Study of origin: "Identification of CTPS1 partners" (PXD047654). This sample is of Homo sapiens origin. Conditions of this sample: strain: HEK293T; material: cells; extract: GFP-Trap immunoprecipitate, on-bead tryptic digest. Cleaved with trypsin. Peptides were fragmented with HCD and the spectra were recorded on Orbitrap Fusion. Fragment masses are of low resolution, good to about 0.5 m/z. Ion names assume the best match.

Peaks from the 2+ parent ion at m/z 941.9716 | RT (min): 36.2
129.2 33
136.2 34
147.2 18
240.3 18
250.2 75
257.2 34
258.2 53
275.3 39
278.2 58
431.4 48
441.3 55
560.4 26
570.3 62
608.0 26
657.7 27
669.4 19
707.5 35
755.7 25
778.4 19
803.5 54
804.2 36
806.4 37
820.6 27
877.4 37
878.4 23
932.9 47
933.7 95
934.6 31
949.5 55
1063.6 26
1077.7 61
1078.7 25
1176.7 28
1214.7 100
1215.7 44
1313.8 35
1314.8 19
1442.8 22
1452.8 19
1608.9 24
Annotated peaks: 147.2 -> y_1 | 275.3 -> y_2 | 431.4 -> y_4 | 560.4 -> y_5 | 707.5 -> y_6 | 820.6 -> y_7 | 949.5 -> y_8 | 1077.7 -> y_9 | 1214.7 -> y_10 | 608.0 -> y_10^2 | 1313.8 -> y_11 | 657.7 -> y_11^2 | 1442.8 -> y_12 | 803.5 -> y_13^2 | 278.2 -> b_2 | 441.3 -> b_3 | 570.3 -> b_4 | 669.4 -> b_5 | 806.4 -> b_6 | 1063.6 -> b_8 | 1176.7 -> b_9 | 1452.8 -> b_11 | 755.7 -> b_12^2 | 1608.9 -> b_13 | 129.2 -> y_1-H2O | 257.2 -> y_2-H2O | 258.2 -> y_2-NH3 | 250.2 -> a_2 | 778.4 -> a_6 | 932.9 -> parent-H2O^2 | 136.2 -> Y immonium | 1078.7 -> y_9 iso1 | 1215.7 -> y_10 iso1 | 1314.8 -> y_11 iso1
Top hit: NYYEVHKELFEGVQK - almost certain
Formula: C87H127N21O26
Explained intensity: 85%
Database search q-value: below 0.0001
Protein's organism: Homo sapiens
Order taken from the database: N1-Y2